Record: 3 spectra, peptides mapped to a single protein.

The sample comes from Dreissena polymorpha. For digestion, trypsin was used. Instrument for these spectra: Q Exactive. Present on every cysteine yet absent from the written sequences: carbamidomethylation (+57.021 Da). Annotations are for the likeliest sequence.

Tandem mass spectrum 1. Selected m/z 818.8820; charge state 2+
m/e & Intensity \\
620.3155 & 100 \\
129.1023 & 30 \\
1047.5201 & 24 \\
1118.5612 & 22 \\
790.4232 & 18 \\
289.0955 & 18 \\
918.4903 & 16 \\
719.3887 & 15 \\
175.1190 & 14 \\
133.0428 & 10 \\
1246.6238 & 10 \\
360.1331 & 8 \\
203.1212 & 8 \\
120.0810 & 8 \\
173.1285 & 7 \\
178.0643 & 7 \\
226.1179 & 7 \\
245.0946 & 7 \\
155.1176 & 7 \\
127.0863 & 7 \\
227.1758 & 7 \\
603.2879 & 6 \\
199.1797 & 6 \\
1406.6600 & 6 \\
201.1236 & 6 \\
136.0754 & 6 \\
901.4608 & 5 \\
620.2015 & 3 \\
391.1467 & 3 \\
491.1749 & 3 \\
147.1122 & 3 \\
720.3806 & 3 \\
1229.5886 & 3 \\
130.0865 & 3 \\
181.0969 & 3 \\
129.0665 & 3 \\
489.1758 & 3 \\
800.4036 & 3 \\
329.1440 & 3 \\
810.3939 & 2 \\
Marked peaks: y(1) (175.12), y(6) (620.32), y(7) (719.39), y(8) (790.42), y(9) (918.49), y(10) (1047.52), y(11) (1118.56), y(12) (1246.62), y(13) (1406.66), b(3) (391.15), y(6)-NH3 (603.29), y(9)-NH3 (901.46), y(12)-NH3 (1229.59), a(2) (203.12), CQ internal (289.10), QAE internal (329.14), CQA internal (360.13), CQAE internal (489.18), MCQA internal (491.17), imm. F (120.08), imm. C(cam) (133.04)
Likeliest peptide: VMCQAEQAVPGSFGR [0.99]

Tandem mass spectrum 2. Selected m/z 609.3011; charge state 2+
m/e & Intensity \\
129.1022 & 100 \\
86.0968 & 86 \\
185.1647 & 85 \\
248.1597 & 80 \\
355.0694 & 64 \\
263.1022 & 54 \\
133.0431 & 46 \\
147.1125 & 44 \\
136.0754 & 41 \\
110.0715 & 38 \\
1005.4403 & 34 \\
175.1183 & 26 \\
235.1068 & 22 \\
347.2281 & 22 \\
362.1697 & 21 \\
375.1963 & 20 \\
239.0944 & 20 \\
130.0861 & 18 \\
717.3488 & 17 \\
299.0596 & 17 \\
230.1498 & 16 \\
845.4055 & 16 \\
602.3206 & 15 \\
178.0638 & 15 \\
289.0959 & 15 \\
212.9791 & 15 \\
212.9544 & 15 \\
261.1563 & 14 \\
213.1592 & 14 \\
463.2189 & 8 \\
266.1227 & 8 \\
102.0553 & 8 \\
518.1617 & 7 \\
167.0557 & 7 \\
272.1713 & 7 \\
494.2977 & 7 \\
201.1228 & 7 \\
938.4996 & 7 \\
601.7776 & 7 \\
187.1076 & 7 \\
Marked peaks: y(1) (147.11), y(2) (261.16), y(3) (375.20), y(5) (602.32), y(6) (717.35), y(7) (845.41), y(8) (1005.44), b(2) (213.16), y(1)-H2O (129.10), y(1)-NH3 (130.09), a(2) (185.16), CQDN internal (518.16), imm. L/I (86.10), imm. C(cam) (133.04)
Likeliest peptide: LVCQDNLNNK [0.99]

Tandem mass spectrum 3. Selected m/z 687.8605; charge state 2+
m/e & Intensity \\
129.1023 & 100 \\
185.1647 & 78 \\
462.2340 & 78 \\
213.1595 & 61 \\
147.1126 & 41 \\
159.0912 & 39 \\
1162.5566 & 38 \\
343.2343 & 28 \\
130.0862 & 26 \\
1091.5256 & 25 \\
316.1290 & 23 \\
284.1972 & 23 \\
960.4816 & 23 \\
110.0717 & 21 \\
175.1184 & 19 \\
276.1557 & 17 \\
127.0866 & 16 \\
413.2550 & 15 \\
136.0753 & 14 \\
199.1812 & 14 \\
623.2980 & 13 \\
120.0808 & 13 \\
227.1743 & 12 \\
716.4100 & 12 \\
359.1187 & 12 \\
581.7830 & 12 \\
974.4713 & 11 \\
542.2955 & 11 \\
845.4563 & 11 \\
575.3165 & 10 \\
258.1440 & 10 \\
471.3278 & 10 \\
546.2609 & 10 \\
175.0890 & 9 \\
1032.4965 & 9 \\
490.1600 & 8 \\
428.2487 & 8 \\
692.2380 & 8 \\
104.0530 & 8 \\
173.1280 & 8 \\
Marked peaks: y(1) (147.11), y(3) (343.23), y(4) (471.33), y(6) (716.41), y(7) (845.46), y(8) (960.48), y(9) (1091.53), y(9)^2 (546.26), y(10) (1162.56), y(10)^2 (581.78), b(2) (213.16), b(3) (284.20), b(9) (1032.50), y(1)-H2O (129.10), y(1)-NH3 (130.09), a(2) (185.16), DEN internal (359.12), MDEN internal (490.16), imm. M (104.05)
Likeliest peptide: VLAMDENMKPVK [0.99]

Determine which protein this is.
NTR domain-containing protein (DPMN_172131, A0A9D4E2J1).